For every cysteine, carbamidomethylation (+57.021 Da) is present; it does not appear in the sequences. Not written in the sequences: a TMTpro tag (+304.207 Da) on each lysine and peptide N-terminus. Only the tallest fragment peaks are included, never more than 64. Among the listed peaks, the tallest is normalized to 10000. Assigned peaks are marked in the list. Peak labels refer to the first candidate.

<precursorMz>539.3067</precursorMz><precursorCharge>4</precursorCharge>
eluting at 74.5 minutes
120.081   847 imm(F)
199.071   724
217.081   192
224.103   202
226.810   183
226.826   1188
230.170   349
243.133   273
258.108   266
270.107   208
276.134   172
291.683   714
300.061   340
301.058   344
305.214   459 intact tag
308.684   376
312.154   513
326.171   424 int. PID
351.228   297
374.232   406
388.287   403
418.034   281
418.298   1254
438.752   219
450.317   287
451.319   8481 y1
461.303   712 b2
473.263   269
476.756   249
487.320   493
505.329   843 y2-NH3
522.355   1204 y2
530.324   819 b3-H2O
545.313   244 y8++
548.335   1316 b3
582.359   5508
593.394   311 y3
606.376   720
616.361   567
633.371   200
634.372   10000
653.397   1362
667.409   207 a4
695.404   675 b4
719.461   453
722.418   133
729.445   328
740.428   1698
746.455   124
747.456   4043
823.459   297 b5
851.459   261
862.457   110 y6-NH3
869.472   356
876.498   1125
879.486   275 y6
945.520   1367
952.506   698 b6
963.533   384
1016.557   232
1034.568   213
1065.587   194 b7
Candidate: GVSFQELPIDGNAAK
Certainty: 99%
Chemical formula: C84[13C]14H158N20[15N]4O29 | Mass error: -0.0 ppm | Precursor neutral mass: 2153.198 Da | Order taken from the database: G1-V2, P8-I9, D10-N12
Further peaks fit a co-eluting peptide: LSEIESAMK [z=3] - 582.359 (y2); 634.372 (b3); 653.397 (y3); 740.428 (y4); 747.456 (b4); 869.472 (y5); 876.498 (b5); 963.533 (b6); 1034.568 (b7)

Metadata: The digesting enzyme was trypsin. Note that the instrument was Orbitrap Fusion Lumos.